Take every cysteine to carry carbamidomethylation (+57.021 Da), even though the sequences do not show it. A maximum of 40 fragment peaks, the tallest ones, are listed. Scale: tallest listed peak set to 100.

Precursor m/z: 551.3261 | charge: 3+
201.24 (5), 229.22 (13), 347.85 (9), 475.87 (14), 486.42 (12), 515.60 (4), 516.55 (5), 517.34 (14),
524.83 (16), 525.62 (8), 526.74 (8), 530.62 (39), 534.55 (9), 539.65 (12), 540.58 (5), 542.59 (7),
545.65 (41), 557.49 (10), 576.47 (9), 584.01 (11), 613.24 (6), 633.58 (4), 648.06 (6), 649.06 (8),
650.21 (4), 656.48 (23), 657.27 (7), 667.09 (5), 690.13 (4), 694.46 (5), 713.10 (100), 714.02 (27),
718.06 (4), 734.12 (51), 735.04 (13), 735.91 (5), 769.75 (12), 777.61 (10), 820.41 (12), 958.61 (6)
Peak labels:
m/z 347.85: y6++
m/z 486.42: y4
m/z 530.62: b4
m/z 545.65: parent-H2O+++
m/z 557.49: y5
m/z 584.01: b10++
m/z 633.58: b11++
m/z 667.09: y12++
m/z 690.13: b12++
m/z 694.46: y6
m/z 958.61: b8
Match: YRPLLTVDHAVIVR
Confidence: confident, 99%
Mods: none
Monoisotopic mass: 1650.9570 Da
Precursor error: -0.3 ppm
Explained intensity: 26%
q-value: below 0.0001
Observed mass: 1650.956 Da

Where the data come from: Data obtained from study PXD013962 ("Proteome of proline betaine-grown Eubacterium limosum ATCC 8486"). Source species: Eubacterium limosum. The digesting enzyme was trypsin. MS used: Orbitrap Fusion. Fragment masses are of low resolution, good to about 0.5 m/z.